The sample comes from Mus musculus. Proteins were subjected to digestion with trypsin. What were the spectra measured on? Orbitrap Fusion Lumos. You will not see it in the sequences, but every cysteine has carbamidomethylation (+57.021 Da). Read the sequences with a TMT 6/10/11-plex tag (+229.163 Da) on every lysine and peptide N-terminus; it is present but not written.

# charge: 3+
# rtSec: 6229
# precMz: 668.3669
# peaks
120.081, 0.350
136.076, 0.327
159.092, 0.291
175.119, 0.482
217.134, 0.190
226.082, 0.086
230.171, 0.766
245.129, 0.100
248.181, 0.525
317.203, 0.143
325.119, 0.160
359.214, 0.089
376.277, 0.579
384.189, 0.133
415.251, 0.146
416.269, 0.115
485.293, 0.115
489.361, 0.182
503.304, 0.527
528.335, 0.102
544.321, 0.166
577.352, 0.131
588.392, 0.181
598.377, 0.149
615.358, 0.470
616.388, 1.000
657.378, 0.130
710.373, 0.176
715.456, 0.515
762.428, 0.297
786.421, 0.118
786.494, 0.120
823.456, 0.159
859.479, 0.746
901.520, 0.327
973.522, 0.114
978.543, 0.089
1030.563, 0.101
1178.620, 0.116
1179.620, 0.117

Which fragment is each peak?
175.119 [y1+], 544.321 [y5+], 615.358 [y6+], 762.428 [y7+], 859.479 [y8+], 973.522 [y9+], 317.203 [b1+], 416.269 [b2+], 503.304 [b3+], 616.388 [b4+], 715.456 [b5+], 786.494 [b6+], 901.520 [b7+], 1030.563 [b8+], 485.293 [b3-H2O+], 598.377 [b4-H2O+], 588.392 [a4+], 217.134 [int. PF-CO], 245.129 [int. PF], 120.081 [imm(F)], 230.171 [intact tag]

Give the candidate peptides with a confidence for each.
SVSLVADENPFAQGALR
Match confidence: 0.99
Also possible: nothing close

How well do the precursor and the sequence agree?
Using the theoretical m/z of 668.3635, one obtains an error of +5.1 ppm.

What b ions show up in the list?
b1, b2, b3, b4, b5, b6, b7 and b8.